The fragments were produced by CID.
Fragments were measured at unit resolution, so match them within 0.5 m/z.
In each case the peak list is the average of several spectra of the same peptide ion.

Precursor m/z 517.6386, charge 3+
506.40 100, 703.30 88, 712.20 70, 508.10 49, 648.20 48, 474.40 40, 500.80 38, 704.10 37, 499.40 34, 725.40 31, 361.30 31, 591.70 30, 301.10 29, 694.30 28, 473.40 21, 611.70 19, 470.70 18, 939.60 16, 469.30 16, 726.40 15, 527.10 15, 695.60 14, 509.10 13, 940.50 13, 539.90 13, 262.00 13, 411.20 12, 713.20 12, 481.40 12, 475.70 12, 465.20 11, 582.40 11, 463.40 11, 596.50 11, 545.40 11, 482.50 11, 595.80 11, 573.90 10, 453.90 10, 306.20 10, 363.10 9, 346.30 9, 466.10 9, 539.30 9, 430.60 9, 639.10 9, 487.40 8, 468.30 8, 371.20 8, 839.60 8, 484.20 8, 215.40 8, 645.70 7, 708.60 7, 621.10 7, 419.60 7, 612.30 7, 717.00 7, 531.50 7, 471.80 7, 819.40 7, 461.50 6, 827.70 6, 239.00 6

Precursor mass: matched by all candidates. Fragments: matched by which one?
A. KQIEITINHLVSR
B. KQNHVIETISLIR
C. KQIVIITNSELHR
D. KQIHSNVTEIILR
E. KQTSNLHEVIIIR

A, i.e. KQIEITINHLVSR. How many b and y ions match? 21 for A, 6 for B, 7 for C, 4 for D and 3 for E.

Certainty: 99%
Peak assignments: {"y12(2+)": 712.20, "y11(2+)": 648.20, "y4": 474.40, "b4": 499.40, "y6": 725.40, "y3": 361.30, "y10(2+)": 591.70, "b8(2+) or y8(2+)": 470.70, "y8": 939.60, "y6 isotope": 726.40, "y9(2+)": 527.10, "b4-H2O": 481.40, "b10(2+)": 595.80, "b9(2+)": 539.30, "y11-H2O(2+)": 639.10, "b11(2+)": 645.70, "b5": 612.30, "y8-H2O(2+)": 461.50}